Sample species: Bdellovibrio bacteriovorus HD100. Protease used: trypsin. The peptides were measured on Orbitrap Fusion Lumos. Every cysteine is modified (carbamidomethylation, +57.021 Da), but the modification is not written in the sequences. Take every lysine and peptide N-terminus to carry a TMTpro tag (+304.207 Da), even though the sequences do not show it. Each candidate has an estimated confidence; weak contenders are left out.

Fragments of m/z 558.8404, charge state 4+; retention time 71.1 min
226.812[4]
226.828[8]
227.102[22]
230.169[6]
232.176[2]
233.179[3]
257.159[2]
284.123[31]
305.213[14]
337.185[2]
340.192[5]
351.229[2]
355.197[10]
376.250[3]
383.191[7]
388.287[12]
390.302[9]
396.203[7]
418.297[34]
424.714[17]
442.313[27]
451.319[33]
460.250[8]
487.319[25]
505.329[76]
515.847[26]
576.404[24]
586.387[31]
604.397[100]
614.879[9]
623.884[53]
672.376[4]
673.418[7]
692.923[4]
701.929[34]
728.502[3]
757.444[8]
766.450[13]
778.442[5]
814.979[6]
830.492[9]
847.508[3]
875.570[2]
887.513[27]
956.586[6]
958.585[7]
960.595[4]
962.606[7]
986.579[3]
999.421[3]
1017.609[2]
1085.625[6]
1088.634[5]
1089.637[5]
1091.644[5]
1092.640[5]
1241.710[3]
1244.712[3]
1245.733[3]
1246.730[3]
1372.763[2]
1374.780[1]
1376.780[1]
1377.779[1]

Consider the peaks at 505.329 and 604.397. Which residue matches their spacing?
gap=99.068; residue=valine (V); residue mass=99.068

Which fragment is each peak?
451.319 -> y1 +K, 442.313 -> y2^2 +K, 515.847 -> y3^2 +F, 623.884 -> y5^2 +ES, 673.418 -> y6^2 +V, 701.929 -> y7^2 +G, 766.450 -> y8^2 +E, 814.979 -> y9^2 +P, 418.297 -> b1 +I, 505.329 -> b2 +S, 604.397 -> b3 +V, 830.492 -> b5 +PE, 887.513 -> b6 +G, 986.579 -> b7 +V, 614.879 -> y5-18^2, 692.923 -> y7-18^2, 757.444 -> y8-18^2, 487.319 -> b2-18, 586.387 -> b3-18, 390.302 -> a1, 576.404 -> a3, 958.585 -> a7, 227.102 -> internal PE, 284.123 -> internal PEG, 383.191 -> internal VPEG, 305.213 -> tag ion

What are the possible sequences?
#1 ISVPEGVESFKK 0.99

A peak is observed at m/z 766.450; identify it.
The peak at m/z 766.450 is the ion y8^2, which here means the last 8 residues (EGVESFKK), charge 2+.

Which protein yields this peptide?
PilZ domain-containing protein (Bd2524, Q6MK86), residues 159 to 170.

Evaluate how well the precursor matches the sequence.
Theory gives m/z 558.8410; the error is then -1.0 ppm.

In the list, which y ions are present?
y1, y2, y3, y5, y6, y7, y8 and y9.